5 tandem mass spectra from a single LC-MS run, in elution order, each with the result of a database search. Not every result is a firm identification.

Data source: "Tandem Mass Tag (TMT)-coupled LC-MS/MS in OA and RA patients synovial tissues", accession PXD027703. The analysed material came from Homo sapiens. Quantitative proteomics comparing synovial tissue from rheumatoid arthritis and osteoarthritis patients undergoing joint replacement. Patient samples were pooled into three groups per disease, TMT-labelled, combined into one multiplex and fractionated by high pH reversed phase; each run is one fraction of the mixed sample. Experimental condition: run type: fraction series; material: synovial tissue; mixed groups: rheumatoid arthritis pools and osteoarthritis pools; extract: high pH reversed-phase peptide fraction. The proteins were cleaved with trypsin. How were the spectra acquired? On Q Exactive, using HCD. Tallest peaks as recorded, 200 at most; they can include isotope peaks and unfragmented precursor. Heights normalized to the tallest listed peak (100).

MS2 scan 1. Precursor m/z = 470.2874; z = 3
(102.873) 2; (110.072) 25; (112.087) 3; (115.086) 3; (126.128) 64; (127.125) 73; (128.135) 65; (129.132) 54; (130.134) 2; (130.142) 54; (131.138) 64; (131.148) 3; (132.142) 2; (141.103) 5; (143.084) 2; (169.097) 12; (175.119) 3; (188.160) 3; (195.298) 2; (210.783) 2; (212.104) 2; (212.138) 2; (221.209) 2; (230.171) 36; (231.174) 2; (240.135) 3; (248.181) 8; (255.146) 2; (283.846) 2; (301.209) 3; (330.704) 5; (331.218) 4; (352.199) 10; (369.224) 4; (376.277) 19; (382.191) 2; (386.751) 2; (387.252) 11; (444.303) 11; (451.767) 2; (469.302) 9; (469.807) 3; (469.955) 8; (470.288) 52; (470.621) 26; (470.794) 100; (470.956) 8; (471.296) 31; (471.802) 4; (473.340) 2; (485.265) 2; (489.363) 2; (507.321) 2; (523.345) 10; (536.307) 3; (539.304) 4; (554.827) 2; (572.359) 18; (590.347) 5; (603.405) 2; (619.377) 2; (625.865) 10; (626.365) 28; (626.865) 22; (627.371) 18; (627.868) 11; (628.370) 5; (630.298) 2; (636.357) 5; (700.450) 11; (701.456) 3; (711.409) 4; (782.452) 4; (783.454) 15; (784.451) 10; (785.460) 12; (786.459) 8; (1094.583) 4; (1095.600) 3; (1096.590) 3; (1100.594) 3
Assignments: none made
Ranked matches: no reliable match

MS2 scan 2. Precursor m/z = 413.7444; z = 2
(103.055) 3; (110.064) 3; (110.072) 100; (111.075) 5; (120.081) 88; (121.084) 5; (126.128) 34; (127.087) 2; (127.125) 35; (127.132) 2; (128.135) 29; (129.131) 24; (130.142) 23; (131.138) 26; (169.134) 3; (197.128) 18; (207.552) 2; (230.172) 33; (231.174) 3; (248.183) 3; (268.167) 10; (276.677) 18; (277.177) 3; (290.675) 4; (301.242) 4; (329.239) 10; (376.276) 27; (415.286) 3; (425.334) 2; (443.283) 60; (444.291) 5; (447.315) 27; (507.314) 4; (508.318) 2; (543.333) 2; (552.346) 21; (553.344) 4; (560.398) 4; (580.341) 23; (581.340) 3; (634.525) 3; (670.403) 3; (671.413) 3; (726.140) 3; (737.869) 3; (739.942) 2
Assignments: none made
Ranked matches: not identified

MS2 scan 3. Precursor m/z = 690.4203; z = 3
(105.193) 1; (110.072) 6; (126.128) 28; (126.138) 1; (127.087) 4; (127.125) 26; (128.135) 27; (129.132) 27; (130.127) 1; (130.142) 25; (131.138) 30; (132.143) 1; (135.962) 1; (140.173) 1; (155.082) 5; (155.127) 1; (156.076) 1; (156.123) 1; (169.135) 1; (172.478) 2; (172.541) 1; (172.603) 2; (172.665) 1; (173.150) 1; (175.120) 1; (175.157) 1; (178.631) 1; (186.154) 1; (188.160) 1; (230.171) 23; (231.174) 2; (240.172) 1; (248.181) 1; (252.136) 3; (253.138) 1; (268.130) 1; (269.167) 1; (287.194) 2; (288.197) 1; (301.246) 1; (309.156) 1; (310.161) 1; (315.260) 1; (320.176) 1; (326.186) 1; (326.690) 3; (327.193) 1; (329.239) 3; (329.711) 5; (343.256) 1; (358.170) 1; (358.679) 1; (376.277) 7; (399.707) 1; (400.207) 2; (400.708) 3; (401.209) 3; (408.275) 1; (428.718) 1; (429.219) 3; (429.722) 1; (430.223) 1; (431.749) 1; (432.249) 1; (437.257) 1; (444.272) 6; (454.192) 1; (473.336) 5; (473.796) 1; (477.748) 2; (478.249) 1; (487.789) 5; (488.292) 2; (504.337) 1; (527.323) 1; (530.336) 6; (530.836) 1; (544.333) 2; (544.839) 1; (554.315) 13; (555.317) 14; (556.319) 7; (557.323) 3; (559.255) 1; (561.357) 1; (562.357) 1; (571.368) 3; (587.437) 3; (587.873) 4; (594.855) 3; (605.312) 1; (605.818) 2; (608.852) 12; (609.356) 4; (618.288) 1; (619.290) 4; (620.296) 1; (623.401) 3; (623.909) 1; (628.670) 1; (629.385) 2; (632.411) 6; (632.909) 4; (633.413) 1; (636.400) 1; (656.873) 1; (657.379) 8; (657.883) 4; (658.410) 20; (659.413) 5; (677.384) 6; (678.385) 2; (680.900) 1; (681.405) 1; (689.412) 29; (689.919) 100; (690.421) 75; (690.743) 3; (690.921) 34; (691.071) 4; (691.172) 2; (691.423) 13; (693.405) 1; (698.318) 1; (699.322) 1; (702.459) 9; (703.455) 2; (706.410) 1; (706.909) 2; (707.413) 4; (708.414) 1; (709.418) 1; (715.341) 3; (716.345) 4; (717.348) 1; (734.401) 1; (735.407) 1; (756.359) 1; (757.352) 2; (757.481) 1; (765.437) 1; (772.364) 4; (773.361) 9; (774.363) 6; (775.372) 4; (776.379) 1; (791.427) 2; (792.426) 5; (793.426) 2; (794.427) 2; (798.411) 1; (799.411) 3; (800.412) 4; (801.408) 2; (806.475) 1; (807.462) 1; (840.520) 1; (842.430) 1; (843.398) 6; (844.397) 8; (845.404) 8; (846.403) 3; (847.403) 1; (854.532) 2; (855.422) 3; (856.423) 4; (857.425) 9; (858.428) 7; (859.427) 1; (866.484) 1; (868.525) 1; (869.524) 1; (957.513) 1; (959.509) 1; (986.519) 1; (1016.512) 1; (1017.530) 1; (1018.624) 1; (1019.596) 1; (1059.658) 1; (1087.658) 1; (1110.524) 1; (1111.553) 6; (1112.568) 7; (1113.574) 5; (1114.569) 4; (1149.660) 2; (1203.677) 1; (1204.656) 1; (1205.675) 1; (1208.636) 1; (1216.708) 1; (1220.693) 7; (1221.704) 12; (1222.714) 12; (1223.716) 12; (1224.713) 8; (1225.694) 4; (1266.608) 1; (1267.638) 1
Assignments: none made
Ranked matches: unknown

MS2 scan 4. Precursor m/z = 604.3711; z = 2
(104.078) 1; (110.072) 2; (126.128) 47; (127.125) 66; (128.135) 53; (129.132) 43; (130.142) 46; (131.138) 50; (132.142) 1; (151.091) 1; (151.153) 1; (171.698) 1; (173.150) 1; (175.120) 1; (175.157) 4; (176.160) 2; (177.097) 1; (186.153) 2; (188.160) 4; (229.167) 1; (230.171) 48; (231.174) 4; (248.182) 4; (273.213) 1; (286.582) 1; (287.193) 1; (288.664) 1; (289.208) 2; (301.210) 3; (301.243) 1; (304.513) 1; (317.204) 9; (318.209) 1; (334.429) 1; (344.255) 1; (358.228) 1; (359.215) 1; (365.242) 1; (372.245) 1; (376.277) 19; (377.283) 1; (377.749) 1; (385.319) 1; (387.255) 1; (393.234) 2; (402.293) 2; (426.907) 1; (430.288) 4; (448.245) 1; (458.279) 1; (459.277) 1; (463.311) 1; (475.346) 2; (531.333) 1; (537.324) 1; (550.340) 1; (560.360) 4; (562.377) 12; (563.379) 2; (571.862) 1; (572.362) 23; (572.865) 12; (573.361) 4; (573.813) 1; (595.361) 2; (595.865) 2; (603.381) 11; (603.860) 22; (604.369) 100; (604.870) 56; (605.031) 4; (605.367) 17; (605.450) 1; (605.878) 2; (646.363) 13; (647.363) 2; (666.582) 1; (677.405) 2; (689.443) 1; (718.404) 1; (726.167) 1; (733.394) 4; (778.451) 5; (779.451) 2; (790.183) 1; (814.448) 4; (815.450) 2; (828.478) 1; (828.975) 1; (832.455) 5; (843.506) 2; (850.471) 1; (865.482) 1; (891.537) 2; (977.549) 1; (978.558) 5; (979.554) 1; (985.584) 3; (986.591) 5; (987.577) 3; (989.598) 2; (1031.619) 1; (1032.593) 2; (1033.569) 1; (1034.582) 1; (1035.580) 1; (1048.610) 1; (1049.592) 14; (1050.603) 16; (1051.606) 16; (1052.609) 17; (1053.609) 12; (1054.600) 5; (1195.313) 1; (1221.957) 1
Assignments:
precursor++: 604.369
reporter ion: 127.125
precursor++ M+1: 604.870
reporter ion: 128.135
reporter ion: 131.138
cleaved tag: 230.171
reporter ion: 126.128
reporter ion: 130.142
reporter ion: 129.132
y1: 376.277
precursor++ M+2: 605.367
b4: 646.363
y3: 562.377
b6: 832.455
b6-H2O: 814.448
b5: 733.394
cleaved tag M+1: 231.174
y3 M+1: 563.379
y4: 677.405
b4 M+1: 647.363
precursor-H2O++: 595.361
precursor-H2O++ M+1: 595.865
y2: 475.346
b6-H2O M+1: 815.450
y1 M+1: 377.283
b3: 531.333
y6: 865.482
reporter ion M+1: 132.142
Ranked matches: {"[+229.1629]-LTSDSVK[+229.1629]": "45%", "[+229.1629]-LSTDSVK[+229.1629]": "15%"}
Two adjacent residues could be the other way round.

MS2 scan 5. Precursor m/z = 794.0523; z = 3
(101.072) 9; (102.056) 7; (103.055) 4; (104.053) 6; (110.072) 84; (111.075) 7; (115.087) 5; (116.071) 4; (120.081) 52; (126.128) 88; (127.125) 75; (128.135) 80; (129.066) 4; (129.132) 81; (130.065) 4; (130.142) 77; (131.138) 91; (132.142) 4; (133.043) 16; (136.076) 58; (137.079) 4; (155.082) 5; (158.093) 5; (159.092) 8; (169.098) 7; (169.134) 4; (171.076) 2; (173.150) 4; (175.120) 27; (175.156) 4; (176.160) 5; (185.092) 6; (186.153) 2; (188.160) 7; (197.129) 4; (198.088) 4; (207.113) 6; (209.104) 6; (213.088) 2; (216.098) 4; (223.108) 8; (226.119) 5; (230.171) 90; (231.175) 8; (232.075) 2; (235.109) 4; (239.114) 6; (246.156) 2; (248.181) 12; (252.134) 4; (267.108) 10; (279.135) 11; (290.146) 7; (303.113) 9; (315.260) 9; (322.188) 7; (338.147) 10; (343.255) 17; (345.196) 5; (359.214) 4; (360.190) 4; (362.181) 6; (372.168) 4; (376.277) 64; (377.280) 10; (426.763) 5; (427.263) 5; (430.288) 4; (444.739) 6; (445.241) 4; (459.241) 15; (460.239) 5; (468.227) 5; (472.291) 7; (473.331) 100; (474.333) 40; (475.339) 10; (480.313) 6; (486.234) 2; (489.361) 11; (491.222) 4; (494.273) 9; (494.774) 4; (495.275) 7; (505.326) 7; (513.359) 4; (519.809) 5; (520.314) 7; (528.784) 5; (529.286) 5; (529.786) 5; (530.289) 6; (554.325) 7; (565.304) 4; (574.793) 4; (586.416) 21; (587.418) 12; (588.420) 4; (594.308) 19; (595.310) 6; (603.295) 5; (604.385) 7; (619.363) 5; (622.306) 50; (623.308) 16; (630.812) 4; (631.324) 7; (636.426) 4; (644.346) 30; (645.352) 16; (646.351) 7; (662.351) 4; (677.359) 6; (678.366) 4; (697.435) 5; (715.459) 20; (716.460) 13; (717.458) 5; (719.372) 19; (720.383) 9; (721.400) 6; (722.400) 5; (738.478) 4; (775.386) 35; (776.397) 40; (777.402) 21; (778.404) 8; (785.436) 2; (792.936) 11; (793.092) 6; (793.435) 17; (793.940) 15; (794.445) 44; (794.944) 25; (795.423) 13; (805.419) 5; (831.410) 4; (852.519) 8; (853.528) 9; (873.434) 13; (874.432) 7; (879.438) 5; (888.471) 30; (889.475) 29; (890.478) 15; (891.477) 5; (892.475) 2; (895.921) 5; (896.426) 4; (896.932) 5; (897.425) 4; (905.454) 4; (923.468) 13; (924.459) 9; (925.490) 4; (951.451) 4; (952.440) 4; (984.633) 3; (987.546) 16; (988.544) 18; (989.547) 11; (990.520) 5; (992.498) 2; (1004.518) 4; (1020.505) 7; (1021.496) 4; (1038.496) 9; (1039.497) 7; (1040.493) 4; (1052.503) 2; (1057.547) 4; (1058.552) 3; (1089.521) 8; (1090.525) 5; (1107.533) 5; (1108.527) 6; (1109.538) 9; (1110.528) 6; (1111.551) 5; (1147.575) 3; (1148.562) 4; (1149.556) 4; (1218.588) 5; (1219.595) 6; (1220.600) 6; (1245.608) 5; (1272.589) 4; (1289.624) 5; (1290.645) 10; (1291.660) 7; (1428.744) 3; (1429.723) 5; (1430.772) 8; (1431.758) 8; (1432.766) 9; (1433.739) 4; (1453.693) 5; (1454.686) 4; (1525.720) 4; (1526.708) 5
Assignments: none made
Ranked matches: no peptide assigned